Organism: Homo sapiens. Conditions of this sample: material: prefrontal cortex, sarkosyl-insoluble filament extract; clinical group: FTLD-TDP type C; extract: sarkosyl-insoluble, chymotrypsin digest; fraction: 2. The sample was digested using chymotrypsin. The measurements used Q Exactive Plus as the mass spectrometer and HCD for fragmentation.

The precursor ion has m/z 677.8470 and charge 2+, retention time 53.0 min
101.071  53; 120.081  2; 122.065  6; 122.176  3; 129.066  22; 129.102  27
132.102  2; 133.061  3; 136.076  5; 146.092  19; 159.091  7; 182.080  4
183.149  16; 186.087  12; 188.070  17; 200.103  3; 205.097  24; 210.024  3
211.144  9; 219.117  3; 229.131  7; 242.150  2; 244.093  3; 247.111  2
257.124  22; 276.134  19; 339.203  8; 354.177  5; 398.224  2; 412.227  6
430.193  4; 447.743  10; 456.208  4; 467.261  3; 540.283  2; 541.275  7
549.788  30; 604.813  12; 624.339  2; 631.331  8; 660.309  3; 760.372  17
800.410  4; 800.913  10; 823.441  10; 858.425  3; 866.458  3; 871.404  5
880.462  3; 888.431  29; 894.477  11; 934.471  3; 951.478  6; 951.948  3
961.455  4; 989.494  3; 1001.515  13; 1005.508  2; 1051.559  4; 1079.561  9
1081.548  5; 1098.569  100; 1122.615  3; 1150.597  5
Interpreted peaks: 205.097 y1 | 276.134 y2 | 631.331 y5 | 760.372 y6 | 888.431 y7 | 1001.515 y8 | 1098.569 y9 | 549.788 y9²⁺ | 129.066 b2 | 257.124 b3 | 354.177 b4 | 467.261 b5 | 880.462 b8 | 1079.561 b10 | 540.283 b10²⁺ | 1150.597 b11 | 871.404 y7-NH3 | 1081.548 y9-NH3 | 541.275 y9-NH3²⁺ | 604.813 y10-H2O²⁺ | 934.471 b9-NH3 | 101.071 a2 | 229.131 a3 | 1051.559 a10 | 183.149 internal PL-CO | 186.087 internal GQ | 200.103 internal AQ | 211.144 internal PL | 242.150 internal LQ | 339.203 internal QPL | 159.091 imm. W
ID: AGQPLQERAQAW - 99%
Mods: none; Formula: C59H91N19O18; Calculated mass: 1353.6789 Da; Precursor error: +0.4 ppm; Intensity explained: 71%; Bond coverage: 9 of 11; Species: Homo sapiens; Precursor neutral mass: 1353.679 Da; Stretches of unproven order: A1-G2, A9-Q10